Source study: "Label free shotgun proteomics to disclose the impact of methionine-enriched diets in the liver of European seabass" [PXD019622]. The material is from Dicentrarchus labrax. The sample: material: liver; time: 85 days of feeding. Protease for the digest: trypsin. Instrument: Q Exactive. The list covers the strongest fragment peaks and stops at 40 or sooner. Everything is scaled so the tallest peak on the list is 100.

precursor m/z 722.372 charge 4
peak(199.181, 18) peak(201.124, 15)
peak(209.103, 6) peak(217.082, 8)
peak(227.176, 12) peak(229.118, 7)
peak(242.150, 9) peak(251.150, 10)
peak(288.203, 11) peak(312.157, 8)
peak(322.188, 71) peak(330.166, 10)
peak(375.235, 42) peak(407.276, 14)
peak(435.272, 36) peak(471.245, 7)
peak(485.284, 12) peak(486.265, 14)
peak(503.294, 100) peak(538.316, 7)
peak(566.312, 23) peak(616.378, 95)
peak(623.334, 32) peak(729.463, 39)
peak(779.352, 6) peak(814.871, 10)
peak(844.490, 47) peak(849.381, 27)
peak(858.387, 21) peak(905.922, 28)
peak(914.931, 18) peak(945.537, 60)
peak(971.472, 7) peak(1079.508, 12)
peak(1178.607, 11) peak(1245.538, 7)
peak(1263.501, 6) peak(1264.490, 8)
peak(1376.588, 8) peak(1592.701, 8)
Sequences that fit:
1. IAHIMGPPDQC[+57.0215]EHAASIITDLLQSIR: firm
Chemical formula: C124H204N36O39S2 | Theoretical neutral mass: 2885.4528 Da | Explained intensity: 94% | Order not fixed by the main ion series: I1-H3, P7-A14, I25-R26
Ions assigned:
peak(199.181, 18)[internal II-CO] peak(201.124, 15)[internal SI]
peak(209.103, 6)[internal AH] peak(217.082, 8)[internal TD]
peak(227.176, 12)[internal II] peak(229.118, 7)[internal DL]
peak(242.150, 9)[internal LQ] peak(251.150, 10)[internal HI]
peak(288.203, 11)[y2] peak(312.157, 8)[internal ITD-H2O]
peak(322.188, 71)[b3] peak(330.166, 10)[internal ITD]
peak(375.235, 42)[y3] peak(407.276, 14)[a4]
peak(435.272, 36)[b4] peak(471.245, 7)[none]
peak(485.284, 12)[y4-H2O] peak(486.265, 14)[y4-NH3]
peak(503.294, 100)[y4] peak(538.316, 7)[a5]
peak(566.312, 23)[b5] peak(616.378, 95)[y5]
peak(623.334, 32)[b6] peak(729.463, 39)[y6]
peak(779.352, 6)[b14(2+)] peak(814.871, 10)[b15(2+)]
peak(844.490, 47)[y7] peak(849.381, 27)[b16-H2O(2+)]
peak(858.387, 21)[b16(2+)] peak(905.922, 28)[b17-H2O(2+)]
peak(914.931, 18)[b17(2+)] peak(945.537, 60)[y8]
peak(971.472, 7)[b18(2+)] peak(1079.508, 12)[b20(2+)]
peak(1178.607, 11)[none] peak(1245.538, 7)[none]
peak(1263.501, 6)[none] peak(1264.490, 8)[none]
peak(1376.588, 8)[none] peak(1592.701, 8)[none]